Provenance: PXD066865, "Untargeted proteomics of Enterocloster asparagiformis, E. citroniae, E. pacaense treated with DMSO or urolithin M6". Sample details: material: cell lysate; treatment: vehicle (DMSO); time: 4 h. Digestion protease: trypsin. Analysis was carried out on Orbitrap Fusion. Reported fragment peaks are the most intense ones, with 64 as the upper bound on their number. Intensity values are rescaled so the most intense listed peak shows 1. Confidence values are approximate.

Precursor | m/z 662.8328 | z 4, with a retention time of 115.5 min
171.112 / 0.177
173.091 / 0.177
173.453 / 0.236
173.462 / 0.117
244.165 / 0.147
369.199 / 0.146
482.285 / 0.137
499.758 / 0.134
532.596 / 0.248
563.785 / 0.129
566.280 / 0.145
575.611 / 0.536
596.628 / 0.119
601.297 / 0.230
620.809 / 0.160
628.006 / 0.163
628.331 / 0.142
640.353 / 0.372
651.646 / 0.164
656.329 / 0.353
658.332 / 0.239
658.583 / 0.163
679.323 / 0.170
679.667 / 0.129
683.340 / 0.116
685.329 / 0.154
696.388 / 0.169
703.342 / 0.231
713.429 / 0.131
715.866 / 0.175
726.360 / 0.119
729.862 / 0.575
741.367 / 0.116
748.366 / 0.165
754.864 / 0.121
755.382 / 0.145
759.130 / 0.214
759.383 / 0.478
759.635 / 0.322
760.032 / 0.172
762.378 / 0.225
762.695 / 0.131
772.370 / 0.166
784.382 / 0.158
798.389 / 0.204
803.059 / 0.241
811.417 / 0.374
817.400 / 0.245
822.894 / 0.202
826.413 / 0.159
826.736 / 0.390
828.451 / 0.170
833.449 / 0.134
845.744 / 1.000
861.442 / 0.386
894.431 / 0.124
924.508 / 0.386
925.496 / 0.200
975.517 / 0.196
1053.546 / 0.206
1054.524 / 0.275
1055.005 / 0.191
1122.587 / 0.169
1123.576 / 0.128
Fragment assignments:
ion	m/z
y6	696.388
y7 +D	811.417
y8 +I	924.508
y9 +E	1053.546
y15(2+)	894.431
y15(3+)	596.628
y17(3+) +FL	683.340
b5	601.297
b6 +F	748.366
b7 +L	861.442
b8(2+) +H	499.758
b9(2+) +Q	563.785
b10(2+) +N	620.809
b11(2+) +A	656.329
b12(2+) +F	729.862
b13(2+) +H	798.389
b13(3+)	532.596
b14(3+) +E	575.611
b16(3+) +ID	651.646
b17(3+) +T	685.329
y14-17(2+)	817.400
a7	833.449
precursor-18(4+)	658.332
precursor-17(4+)	658.583
Matches:
1) SIREDFLHQNAFHEIDTFTSLK (0.99)
PTMs: none; Formula: C119H178N32O37; Calculated mass: 2647.3031 Da; Precursor error: -0.4 ppm; Matched intensity: 40%; Bond coverage: 13 of 21; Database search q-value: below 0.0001; Order not shown by the fragments: S1-D5, F18-K22